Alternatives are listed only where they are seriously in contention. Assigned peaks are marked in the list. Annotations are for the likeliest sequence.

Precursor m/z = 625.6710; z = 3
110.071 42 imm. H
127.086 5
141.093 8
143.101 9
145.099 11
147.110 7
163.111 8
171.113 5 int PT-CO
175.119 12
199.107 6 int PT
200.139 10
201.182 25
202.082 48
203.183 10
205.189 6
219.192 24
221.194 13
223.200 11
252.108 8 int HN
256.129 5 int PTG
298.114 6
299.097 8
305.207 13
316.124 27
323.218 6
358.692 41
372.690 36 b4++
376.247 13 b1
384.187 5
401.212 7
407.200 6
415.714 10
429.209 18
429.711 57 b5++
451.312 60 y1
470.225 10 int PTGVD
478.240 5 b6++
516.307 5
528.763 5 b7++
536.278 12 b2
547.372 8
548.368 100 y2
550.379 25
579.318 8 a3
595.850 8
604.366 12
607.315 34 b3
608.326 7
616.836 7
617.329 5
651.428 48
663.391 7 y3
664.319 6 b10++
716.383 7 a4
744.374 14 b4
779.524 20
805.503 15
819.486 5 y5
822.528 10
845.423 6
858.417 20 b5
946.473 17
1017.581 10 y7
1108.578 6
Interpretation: [+304.2054]-AC[+57.0215]AHNPTGVDPK[+304.2054]
ID confidence: almost certain
Calculated mass: 1873.9930 Da
Explained intensity: 46%
Cleavages seen: 10 of 11
Protein: Aspartate aminotransferase (C7M84_010897, A0A3R7MVJ7)
Measured neutral mass: 1873.991 Da

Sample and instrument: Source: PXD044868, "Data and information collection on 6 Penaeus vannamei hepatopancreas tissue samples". The sample derives from Penaeus vannamei. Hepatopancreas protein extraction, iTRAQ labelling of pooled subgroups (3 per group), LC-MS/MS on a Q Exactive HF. Experimental condition: material: hepatopancreas; treatment: white spot syndrome virus infection; time: 12 h post infection. Digest: trypsin. Tandem mass spectra were obtained on Q Exactive HF.